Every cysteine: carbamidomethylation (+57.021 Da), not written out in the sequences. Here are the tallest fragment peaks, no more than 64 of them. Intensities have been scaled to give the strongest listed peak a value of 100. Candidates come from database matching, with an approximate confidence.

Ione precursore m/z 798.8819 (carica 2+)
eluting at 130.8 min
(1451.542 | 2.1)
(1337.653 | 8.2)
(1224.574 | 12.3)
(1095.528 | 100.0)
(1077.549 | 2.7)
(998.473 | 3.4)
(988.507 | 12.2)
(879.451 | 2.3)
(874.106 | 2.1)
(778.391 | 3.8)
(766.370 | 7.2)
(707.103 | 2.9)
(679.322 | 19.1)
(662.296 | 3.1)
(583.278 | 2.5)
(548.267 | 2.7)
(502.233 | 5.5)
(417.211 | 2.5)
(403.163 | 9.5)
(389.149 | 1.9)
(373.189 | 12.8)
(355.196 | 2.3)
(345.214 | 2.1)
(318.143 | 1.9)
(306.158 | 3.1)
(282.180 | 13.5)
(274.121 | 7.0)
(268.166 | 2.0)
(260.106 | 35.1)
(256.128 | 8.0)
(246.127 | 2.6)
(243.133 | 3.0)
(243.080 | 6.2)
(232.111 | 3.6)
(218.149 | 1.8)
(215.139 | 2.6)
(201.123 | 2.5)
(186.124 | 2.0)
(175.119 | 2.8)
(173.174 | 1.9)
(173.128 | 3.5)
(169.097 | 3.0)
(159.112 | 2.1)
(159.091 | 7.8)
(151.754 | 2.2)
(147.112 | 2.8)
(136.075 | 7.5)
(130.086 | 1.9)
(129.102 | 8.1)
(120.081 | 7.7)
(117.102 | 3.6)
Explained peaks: y1 +R = 175.119, y2 +M = 306.158, y5 +PFE = 679.322, y6 +V = 778.391, y8 +GY = 998.473, y9 +P = 1095.528, y9 2+ = 548.267, y10 +E = 1224.574, y11 +L = 1337.653, b2 +VC = 260.106, b3 +L = 373.189, b4 +E = 502.233, y5-NH3 = 662.296, a2 = 232.111, int LE-CO = 215.139, int LE = 243.133, int CL-CO = 246.127, int CL = 274.121, int PGY = 318.143, int CLE = 403.163, int PGYV = 417.211, F immonium = 120.081, Y immonium = 136.075
Peptide: VCLEPGYVPFEMR
Estimated probability: 99%
Could also be: none
Molecular formula: C72H109N17O20S2 | Mass error: +1.0 ppm | Share of listed intensity explained: 70% | Bond coverage: 8 of 12 | From protein: Binding component of abc transporter (NAMH_0584, B9L8P2) | Measured neutral mass: 1595.749 Da | Order not shown by the fragments: V1-C2, G6-Y7, P9-E11

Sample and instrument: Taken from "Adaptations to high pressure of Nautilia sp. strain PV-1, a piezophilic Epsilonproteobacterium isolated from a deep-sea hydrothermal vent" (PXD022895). The sample analysed here came from Nautilia sp. PV-1. Sample details: strain: PV-1; material: cells; genome: NZ_CP026530. Proteins were proteolysed with trypsin. Instrument of acquisition: Q Exactive HF.